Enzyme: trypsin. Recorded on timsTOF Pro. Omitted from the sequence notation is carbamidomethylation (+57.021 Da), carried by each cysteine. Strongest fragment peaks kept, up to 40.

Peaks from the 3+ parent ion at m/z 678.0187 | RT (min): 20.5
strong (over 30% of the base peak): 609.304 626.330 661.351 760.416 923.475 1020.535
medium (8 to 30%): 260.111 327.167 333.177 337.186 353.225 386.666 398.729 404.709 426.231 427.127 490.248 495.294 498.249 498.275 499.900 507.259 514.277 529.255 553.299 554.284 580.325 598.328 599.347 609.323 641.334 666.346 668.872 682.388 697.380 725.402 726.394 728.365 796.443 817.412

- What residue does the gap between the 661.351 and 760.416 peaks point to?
  For a gap of 99.065, the match is valine (V), with residue mass 99.068.

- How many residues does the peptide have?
  The peptide has 20 residues.

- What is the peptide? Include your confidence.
  1. QGVPLMVAESPYVGTGIEGK (prob. 99%)

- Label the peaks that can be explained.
  * 1020.535 = y10
* 661.351 = y7
* 626.330 = b6
* 760.416 = y8
* 923.475 = y9
* 609.304 = b6-17
* 333.177 = y3
* 725.402 = b7
* 495.294 = b5
* 554.284 = y11^2
* 641.334 = internal PLMVAE
* 796.443 = b8
* 817.412 = y16-17^2

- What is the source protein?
  DNA-directed RNA polymerase subunit beta (rpoB, B2UQY2), residues 622 to 641.